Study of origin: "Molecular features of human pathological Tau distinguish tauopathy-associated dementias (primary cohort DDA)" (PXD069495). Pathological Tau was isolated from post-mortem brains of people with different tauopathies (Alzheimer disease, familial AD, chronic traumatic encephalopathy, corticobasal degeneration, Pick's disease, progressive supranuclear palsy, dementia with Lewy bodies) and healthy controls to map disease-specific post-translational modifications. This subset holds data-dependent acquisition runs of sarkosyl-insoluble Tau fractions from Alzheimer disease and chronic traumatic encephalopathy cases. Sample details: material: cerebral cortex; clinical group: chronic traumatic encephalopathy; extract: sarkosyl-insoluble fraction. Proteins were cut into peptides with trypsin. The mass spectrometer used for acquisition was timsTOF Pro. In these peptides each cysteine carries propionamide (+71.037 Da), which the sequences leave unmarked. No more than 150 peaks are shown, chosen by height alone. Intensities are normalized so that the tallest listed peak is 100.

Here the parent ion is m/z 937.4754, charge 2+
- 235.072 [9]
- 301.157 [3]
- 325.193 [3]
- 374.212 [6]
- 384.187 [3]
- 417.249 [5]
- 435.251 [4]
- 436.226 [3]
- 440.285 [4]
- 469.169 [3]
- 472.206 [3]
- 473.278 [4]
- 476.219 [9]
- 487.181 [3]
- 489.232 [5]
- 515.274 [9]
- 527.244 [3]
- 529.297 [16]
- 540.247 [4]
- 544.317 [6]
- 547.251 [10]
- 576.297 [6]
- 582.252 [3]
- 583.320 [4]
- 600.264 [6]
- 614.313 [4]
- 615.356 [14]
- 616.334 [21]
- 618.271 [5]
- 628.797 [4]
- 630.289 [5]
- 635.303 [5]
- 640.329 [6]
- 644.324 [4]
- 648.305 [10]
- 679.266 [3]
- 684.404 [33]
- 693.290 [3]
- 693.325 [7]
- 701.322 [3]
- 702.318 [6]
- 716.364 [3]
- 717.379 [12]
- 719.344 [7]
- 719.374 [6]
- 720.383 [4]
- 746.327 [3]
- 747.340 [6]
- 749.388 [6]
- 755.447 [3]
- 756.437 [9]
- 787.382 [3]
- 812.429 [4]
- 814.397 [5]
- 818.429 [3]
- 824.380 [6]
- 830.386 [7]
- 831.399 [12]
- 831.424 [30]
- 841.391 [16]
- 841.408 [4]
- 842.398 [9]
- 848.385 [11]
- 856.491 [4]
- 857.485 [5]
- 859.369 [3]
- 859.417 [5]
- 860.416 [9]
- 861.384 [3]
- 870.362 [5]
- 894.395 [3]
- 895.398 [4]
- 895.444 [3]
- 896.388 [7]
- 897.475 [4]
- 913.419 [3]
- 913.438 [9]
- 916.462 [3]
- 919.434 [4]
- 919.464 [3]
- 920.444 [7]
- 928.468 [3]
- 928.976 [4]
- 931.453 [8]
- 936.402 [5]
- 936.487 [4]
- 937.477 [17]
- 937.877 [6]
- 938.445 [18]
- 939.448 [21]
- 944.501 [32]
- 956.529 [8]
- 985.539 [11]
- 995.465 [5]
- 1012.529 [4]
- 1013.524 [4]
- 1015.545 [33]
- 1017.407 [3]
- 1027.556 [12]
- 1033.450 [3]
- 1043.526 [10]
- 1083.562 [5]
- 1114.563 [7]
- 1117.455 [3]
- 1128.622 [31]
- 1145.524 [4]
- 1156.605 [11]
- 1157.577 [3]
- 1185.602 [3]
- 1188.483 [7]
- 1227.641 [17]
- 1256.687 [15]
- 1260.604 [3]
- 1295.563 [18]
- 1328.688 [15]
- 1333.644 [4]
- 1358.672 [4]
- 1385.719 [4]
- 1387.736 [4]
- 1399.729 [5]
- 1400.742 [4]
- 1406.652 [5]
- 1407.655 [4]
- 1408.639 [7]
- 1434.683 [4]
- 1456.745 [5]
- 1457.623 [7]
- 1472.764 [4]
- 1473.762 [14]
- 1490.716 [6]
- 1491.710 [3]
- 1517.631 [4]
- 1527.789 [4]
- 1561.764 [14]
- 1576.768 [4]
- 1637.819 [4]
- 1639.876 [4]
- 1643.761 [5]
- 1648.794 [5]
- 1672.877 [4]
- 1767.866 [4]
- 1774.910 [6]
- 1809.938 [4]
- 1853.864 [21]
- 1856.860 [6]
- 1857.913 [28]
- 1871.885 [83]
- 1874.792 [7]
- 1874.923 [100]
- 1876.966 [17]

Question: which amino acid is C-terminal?
K, that is, lysine.

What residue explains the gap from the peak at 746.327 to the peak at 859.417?
It works out to 113.090, which fits leucine or isoleucine (L/I) (residue mass 113.084).

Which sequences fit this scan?
SNSLSEQLAINTSPDAVK
How sure: 99%

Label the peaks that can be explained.
  384.187 b_4-H2O+
  472.206 b_5-NH3+
  489.232 b_5+
  529.297 y_5+
  600.264 b_6-H2O+
  616.334 y_6+
  618.271 b_6+
  717.379 y_7+
  746.327 b_7+
  814.397 y_8-NH3+
  831.424 y_8+
  841.408 b_8-H2O+
  859.417 b_8+
  913.438 b_9-NH3+
  928.468 parent-H2O++
  928.976 parent-NH3++
  937.477 parent++
  944.501 y_9+
  1015.545 y_10+
  1043.526 b_10+
  1128.622 y_11+
  1157.577 b_11+
  1256.687 y_12+
  1385.719 y_13+
  1472.764 y_14+
  1672.877 y_16+